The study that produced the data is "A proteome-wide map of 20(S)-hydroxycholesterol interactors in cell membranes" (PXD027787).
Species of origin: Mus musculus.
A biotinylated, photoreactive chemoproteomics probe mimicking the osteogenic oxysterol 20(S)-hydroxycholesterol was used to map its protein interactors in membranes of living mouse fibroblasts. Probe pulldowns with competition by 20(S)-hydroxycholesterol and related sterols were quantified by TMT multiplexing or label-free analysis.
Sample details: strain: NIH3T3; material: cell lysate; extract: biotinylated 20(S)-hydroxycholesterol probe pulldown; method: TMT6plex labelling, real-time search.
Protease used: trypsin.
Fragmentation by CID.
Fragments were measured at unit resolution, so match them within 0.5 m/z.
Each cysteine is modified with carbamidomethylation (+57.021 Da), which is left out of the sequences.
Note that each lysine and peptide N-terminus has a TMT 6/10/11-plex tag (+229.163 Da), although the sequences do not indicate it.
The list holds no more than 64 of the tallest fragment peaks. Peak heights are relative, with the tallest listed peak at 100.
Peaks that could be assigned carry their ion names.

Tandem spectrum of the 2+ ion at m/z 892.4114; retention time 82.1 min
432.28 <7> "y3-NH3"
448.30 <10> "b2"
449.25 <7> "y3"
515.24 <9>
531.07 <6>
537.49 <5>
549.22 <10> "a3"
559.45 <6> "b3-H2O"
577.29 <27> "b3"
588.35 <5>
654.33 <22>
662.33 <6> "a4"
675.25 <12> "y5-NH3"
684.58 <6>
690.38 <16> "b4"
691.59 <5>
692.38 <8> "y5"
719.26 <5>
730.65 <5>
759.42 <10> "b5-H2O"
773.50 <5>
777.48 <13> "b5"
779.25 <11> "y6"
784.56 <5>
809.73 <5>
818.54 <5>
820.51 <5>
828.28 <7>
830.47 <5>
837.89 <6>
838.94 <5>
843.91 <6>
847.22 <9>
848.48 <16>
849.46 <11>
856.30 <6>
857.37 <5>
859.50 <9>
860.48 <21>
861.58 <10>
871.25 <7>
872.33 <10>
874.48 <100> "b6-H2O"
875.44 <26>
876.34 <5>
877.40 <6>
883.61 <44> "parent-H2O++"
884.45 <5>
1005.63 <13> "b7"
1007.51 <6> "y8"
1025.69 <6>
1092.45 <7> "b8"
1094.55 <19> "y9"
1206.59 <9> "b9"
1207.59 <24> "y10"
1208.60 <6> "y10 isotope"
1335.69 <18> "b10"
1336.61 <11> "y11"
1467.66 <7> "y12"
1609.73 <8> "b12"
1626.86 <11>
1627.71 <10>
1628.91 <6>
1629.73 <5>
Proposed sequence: SMELSDISNENCR
Conf.: 98%
Monoisotopic mass: 1782.8079 Da
Error: +0.2 ppm
Cleavages seen: 10 of 12
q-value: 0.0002
Species: Mus musculus
Neutral mass: 1782.808 Da
Residues the ladder does not order: D6-I7, N11-C12